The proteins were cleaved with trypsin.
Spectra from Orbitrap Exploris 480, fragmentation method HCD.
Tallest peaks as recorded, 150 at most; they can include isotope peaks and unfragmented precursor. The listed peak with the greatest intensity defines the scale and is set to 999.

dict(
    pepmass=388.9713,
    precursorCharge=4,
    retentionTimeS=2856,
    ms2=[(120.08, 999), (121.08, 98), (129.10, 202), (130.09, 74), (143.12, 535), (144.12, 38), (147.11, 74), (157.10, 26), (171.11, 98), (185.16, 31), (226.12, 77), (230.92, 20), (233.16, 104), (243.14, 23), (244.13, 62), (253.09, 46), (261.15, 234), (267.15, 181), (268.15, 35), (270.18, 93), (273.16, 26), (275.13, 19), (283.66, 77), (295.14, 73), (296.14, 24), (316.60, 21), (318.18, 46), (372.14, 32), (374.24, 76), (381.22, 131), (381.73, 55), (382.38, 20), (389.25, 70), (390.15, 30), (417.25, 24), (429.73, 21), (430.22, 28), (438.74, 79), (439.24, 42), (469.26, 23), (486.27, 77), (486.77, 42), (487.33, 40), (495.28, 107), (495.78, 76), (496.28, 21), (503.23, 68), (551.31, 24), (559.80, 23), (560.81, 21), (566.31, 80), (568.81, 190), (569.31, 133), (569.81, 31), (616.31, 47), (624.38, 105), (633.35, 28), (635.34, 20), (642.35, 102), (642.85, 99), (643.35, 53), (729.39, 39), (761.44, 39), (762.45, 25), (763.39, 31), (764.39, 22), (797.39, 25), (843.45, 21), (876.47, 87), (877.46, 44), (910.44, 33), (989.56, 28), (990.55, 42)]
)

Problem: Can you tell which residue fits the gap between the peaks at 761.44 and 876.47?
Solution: Gap of 115.03 observed, consistent with residue mass 115.03 for aspartate (D).

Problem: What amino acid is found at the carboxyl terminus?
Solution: Lysine [K].

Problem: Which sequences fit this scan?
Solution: VGLFFLDHHLINK (99%)

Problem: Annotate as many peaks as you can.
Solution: 120.08 imm(F) | 121.08 imm(F) isotope | 129.10 a2 | 130.09 y1-NH3 | 143.12 GL-CO internal | 144.12 GL-CO internal isotope | 147.11 y1 | 157.10 b2 | 171.11 GL internal | 243.14 y2-H2O | 244.13 y2-NH3 | 253.09 DH internal | 261.15 y2 | 267.15 FF-CO internal | 268.15 FF-CO internal isotope | 270.18 b3 | 275.13 HH internal | 295.14 FF internal | 296.14 FF internal isotope | 318.18 GLF internal | 374.24 y3 | 381.22 y6++ | 381.73 y6++ isotope | 389.25 a4 | 390.15 DHH internal | 417.25 b4 | 429.73 y7-H2O++ | 430.22 y7-NH3++ | 438.74 y7++ | 439.24 y7++ isotope | 486.27 y8-H2O++ | 486.77 y8-H2O++ isotope | 487.33 y4 | 495.28 y8++ | 503.23 LDHH internal | 559.80 y9-H2O++ | 568.81 y9++ | 569.31 y9++ isotope | 569.81 y9++ 2nd isotope | 624.38 y5 | 633.35 y10-H2O++ | 642.35 y10++ | 642.85 y10++ isotope | 643.35 y10++ 2nd isotope | 761.44 y6 | 876.47 y7 | 989.56 y8

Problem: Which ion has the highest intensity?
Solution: m/z 120.08 is assigned as imm(F), that is, the immonium ion of phenylalanine.

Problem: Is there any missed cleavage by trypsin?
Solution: No.